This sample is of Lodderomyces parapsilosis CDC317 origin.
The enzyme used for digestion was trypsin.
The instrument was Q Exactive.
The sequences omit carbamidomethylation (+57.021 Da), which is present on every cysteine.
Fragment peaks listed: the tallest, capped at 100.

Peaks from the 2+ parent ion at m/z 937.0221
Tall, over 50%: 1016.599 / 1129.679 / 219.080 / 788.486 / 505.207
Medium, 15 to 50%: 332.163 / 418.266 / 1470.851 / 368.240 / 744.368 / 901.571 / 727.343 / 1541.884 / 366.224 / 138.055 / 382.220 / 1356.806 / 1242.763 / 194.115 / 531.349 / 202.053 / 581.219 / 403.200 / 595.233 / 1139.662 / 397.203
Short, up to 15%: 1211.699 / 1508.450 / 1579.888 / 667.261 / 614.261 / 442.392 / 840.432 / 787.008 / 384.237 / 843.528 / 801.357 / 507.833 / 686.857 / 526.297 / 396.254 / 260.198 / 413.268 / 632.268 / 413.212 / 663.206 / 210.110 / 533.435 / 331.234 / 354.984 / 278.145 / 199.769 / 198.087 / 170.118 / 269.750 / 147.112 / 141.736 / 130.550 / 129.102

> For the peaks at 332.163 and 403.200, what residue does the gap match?
With a residue mass of 71.037, alanine (A) matches the gap of 71.037.

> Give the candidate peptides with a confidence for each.
AM(ox)LANNLIDLGSIISALK (confidence 90%)

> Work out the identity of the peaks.
129.102 (y1-H2O) | 147.112 (y1) | 219.080 (b2) | 260.198 (y2) | 331.234 (y3) | 332.163 (b3) | 403.200 (b4) | 413.212 (LANN internal) | 418.266 (y4) | 531.349 (y5) | 614.261 (b6-NH3) | 727.343 (b7-NH3) | 744.368 (b7) | 788.486 (y8) | 840.432 (b8-NH3) | 901.571 (y9) | 1016.599 (y10) | 1129.679 (y11) | 1242.763 (y12) | 1356.806 (y13) | 1470.851 (y14) | 1541.884 (y15)

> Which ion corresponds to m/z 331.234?
m/z 331.234 is y3: the last 3 residues (ALK), charge 1+.

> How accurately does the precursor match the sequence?
From the calculated m/z, 937.0268, an error of -5.0 ppm follows.